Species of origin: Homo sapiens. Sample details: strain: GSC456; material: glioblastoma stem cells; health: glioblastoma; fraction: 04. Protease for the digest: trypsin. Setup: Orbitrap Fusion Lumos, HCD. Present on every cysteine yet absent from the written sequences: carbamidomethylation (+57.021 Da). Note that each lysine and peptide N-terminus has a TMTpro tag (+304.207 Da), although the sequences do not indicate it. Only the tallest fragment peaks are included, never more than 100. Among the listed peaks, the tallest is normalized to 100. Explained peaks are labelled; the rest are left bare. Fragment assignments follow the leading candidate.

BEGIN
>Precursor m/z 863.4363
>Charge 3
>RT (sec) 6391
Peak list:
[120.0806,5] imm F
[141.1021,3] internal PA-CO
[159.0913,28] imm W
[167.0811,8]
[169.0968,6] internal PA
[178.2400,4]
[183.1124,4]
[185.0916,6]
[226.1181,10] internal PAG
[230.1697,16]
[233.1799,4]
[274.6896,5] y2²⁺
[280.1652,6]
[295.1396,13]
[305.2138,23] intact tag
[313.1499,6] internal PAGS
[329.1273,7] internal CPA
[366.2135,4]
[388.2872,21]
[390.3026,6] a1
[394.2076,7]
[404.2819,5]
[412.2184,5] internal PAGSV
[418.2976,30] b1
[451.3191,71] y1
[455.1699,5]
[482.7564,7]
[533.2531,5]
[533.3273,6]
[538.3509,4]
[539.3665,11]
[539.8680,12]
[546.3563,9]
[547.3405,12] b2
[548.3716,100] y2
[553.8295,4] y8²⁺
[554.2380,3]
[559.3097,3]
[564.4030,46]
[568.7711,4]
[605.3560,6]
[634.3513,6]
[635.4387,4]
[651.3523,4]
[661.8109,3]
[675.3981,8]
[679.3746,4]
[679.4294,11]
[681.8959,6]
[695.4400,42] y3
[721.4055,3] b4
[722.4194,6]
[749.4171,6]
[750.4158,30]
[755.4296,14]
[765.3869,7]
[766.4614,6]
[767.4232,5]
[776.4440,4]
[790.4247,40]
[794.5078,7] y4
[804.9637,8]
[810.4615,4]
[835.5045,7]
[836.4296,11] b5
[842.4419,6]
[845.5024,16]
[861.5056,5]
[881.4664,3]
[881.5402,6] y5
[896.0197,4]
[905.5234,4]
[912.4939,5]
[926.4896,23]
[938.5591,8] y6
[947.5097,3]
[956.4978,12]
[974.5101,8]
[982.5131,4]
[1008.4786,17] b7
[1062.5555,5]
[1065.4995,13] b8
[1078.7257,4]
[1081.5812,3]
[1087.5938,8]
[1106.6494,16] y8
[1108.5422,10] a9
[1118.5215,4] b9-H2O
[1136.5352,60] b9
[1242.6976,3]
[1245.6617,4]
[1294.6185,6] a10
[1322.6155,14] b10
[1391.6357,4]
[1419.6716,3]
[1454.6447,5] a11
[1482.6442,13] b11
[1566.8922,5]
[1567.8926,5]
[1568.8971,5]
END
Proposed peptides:
#1 LESSDGDGAWCPAGSVFPK (confidence 99%)
Modifications: only the fixed ones | Chemical formula: C102[13C]14H176N24[15N]4O36S | Calculated mass: 2587.2874 Da | Error: -0.1 ppm | Explained intensity: 51% | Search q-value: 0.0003 | Neutral mass: 2587.287 Da | Order taken from the database: G6-D7, P12-A13